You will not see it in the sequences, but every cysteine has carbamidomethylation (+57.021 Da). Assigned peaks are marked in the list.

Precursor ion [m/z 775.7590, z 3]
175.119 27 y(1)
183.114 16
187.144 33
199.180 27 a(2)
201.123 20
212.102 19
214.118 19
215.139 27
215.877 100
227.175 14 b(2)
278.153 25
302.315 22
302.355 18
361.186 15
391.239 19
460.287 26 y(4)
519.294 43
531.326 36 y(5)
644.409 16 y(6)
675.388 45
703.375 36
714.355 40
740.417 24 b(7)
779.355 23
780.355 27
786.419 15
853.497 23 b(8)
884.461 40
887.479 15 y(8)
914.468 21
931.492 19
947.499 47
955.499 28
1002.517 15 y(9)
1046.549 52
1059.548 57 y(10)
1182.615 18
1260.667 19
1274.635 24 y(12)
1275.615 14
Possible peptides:
- ILEGLVDIVVSQGDENLAATLR	0.99
Chemical formula: C101H173N27O35
Monoisotopic mass: 2324.2587 Da
Share of listed intensity explained: 27%
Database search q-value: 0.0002
Precursor neutral mass: 2324.255 Da
Residues the ladder does not order: E3-D7, S11-Q12, E15-N16, A19-L21

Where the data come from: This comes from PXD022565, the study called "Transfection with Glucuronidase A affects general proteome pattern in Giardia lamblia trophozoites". The sample derives from Giardia duodenalis assemblage B. Conditions of this sample: strain: WBC6; material: trophozoites; genotype: wild type (untransfected); medium: modified TYI-S-33. Cleaved with trypsin. Note that the data were acquired on Q Exactive HF with HCD fragmentation.